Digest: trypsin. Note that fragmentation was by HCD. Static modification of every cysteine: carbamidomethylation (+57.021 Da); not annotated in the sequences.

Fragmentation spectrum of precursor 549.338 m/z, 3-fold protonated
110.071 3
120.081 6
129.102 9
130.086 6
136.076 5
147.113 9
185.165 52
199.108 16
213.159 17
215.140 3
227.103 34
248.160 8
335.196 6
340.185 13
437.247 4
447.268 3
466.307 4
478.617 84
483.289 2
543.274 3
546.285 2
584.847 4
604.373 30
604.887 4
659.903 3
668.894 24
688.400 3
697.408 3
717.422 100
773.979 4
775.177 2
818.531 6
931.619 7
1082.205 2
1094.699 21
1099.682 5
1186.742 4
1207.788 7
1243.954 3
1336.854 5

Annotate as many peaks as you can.
y12++ at 717.422, y12+++ at 478.617, a2 at 185.165, internal-PE at 227.103, y10++ at 604.373, y11++ at 668.894, b2 at 213.159, internal-PE-CO at 199.108, internal-LPE at 340.185, y1 at 147.113, y1-H2O at 129.102, y2 at 248.160, y1-NH3 at 130.086, y3 at 335.196, Y immonium at 136.076, internal-LT at 215.140

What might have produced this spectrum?
VLPEIYLTRLLSTK
P(correct): 0.90